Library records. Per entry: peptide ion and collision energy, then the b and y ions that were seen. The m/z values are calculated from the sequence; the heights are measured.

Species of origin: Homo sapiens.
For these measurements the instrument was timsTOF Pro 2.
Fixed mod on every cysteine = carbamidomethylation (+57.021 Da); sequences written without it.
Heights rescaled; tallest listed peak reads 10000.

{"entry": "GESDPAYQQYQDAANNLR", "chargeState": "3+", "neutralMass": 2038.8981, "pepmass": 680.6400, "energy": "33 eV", "MZ": [402.2459, 451.2279, 557.2202, 658.3631, 720.2835, 773.3900, 848.3421, 976.4007, 1192.5706], "rel": [3779, 7876, 10000, 3857, 3857, 5903, 9526, 5117, 3701], "label": ["y3", "y8++", "b6", "y6", "b7", "y7", "b8", "b9", "y10"]}

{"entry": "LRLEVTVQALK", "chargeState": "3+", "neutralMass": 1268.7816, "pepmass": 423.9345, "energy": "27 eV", "MZ": [270.1924, 459.2926, 512.3191, 558.3610, 611.3875, 659.4086, 712.4352, 758.4771, 811.5036], "rel": [10000, 6694, 7095, 6772, 5967, 7661, 5806, 3628, 4114], "label": ["b2", "y4", "b4", "y5", "b5", "y6", "b6", "y7", "b7"]}

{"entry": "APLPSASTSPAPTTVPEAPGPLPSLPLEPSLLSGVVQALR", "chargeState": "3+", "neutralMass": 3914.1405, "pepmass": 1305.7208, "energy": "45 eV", "MZ": [487.2987, 586.3671, 829.4890, 938.5488, 980.5048, 1318.7548], "rel": [6089, 7090, 8091, 10000, 5454, 7090], "label": ["y4", "y5", "y8", "y18++", "b11", "y26++"]}

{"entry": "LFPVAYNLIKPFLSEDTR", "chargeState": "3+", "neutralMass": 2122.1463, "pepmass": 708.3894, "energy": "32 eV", "MZ": [276.1666, 391.1936, 482.7404, 520.2361, 528.3181, 603.3299, 607.2682, 720.3522, 798.4250, 805.4243, 833.9436, 883.4778, 932.0042, 964.4734, 1005.5384, 1031.5924, 1092.5684], "rel": [2646, 3333, 5835, 3774, 4019, 4509, 4707, 5640, 4070, 1863, 3333, 441, 10000, 2793, 6714, 2793, 2206], "label": ["y2", "y3", "y8++", "y4", "b5", "y10++", "y5", "y6", "y13++", "b7", "y14++", "y15++", "y16++", "y8", "y17++", "b9", "y9"]}

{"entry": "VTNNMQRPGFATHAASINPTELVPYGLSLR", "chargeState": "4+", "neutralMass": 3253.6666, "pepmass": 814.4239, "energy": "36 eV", "MZ": [429.2092, 545.3406, 708.4039, 805.4567, 842.4047, 904.5251, 955.9681, 1017.6091, 1119.5397, 1176.0817, 1225.6158], "rel": [671, 9551, 4851, 9551, 8359, 2462, 9927, 1642, 10000, 4626, 4924], "label": ["b4", "y5", "y6", "y7", "b16++", "y8", "b18++", "y9", "b21++", "b22++", "b23++"]}

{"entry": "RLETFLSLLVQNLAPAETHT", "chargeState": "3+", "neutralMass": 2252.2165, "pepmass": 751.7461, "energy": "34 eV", "MZ": [537.3213, 541.2673, 586.8555, 650.8848, 655.3046, 707.9062, 726.3417, 764.4483, 839.4258, 953.4687, 960.5513, 1073.6354, 1081.5272, 1300.7623], "rel": [10000, 6978, 9224, 8140, 7905, 7827, 5737, 6514, 3953, 3877, 5425, 2559, 4419, 3643], "label": ["b9++", "y10++", "b10++", "b11++", "y6", "b12++", "y7", "b13++", "y8", "y9", "b8", "b9", "y10", "b11"]}

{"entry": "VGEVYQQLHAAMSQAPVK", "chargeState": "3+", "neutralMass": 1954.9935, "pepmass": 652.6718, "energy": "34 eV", "MZ": [343.2340, 385.2082, 414.2711, 542.3297, 548.2715, 629.3617, 640.8427, 676.3301, 704.8719, 760.4022, 786.4036, 804.3887, 807.3907, 831.4393, 835.9378, 900.4591, 902.4764, 905.4512, 917.4727, 928.9698, 1039.5353, 1152.6194, 1408.7366, 1571.7999], "rel": [5723, 3816, 3816, 5591, 3618, 7368, 5923, 4343, 6118, 7500, 7563, 4604, 7632, 6841, 10000, 9341, 5591, 4014, 2106, 4539, 5195, 4146, 658, 3289], "label": ["y3", "b4", "y4", "y5", "b5", "y6", "y12++", "b6", "y13++", "y7", "y14++", "b7", "b15++", "y8", "y15++", "y16++", "y9", "b17++", "b8", "y17++", "y10", "y11", "y13", "y14"]}

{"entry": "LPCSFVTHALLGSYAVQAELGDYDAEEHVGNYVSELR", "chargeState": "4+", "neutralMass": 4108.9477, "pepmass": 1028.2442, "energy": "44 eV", "MZ": [371.1747, 440.7298, 471.7287, 504.2776, 507.2473, 563.7893, 587.3042, 620.3314, 651.8255, 692.3581, 704.3436, 766.4094, 773.8898, 805.3913, 809.3788, 809.4083, 858.9425, 880.4523, 890.9105, 922.9718, 937.4738, 942.4502, 948.4240, 958.4904, 976.9347, 1013.4873, 1023.0117, 1033.4767, 1036.5422, 1079.5537, 1097.9980, 1108.0645, 1126.5714, 1133.5166, 1197.5459, 1247.0801, 1247.1096, 1282.5986, 1296.6769, 1436.1570, 1549.2411, 1587.2478], "rel": [5879, 608, 6890, 3379, 8042, 7974, 8647, 6016, 5742, 4189, 3716, 676, 4729, 2974, 5205, 10000, 5137, 3918, 6421, 6216, 3311, 5742, 5879, 7500, 5542, 4460, 6621, 7095, 4797, 8447, 5542, 4932, 4258, 5811, 6353, 1487, 6284, 6079, 2634, 3716, 3176, 608], "label": ["b3", "y7++", "b8++", "y4", "b9++", "b10++", "y10++", "b11++", "y11++", "b13++", "b6", "y6", "b14++", "b7", "y14++", "b15++", "b16++", "y7", "y15++", "b17++", "y8", "b8", "y16++", "b18++", "y17++", "b9", "b19++", "y18++", "y9", "b20++", "y19++", "b21++", "b10", "y20++", "y21++", "y22++", "b23++", "y23++", "b12", "y26++", "y28++", "b29++"]}